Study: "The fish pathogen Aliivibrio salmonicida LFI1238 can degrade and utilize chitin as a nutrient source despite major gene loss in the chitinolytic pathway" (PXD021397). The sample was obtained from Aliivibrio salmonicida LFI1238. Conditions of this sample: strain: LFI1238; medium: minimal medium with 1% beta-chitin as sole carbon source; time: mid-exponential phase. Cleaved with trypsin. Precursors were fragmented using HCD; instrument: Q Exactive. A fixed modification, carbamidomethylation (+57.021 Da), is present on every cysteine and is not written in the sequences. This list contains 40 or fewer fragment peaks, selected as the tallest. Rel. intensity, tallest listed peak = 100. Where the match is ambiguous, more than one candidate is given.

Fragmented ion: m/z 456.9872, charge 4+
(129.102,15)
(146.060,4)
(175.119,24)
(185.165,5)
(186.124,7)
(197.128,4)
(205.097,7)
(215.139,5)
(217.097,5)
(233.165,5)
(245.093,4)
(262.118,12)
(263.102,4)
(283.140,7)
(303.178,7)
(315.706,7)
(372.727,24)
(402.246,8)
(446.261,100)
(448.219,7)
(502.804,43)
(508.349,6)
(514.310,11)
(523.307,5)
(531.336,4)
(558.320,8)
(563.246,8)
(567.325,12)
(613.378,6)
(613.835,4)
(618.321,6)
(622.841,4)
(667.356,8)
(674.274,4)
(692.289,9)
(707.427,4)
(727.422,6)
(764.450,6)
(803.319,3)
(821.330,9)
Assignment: DGKFDEEIFNVSLRR (prob. 99%)
Formula: C80H125N23O26 | Theoretical neutral mass: 1823.9166 Da | Error: +1.7 ppm | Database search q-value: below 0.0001 | Protein: Periplasmic chaperone PpiD (VSAL_I0823, B6EHK8) | Position in protein: 130-144 | Residues whose order the peaks leave open: D1-F4, S12-R14
Marked peaks: 175.119 = y1, 531.336 = y4, 315.706 = y5++, 372.727 = y6++, 446.261 = y7++, 502.804 = y8++, 567.325 = y9++, 448.219 = b4, 563.246 = b5, 692.289 = b6, 821.330 = b7, 514.310 = y4-NH3, 613.378 = y5-NH3, 727.422 = y6-NH3, 558.320 = y9-H2O++, 622.841 = y10-H2O++, 283.140 = b3-H2O, 674.274 = b6-H2O, 803.319 = b7-H2O, 186.124 = int GK, 262.118 = int FN, 263.102 = int FD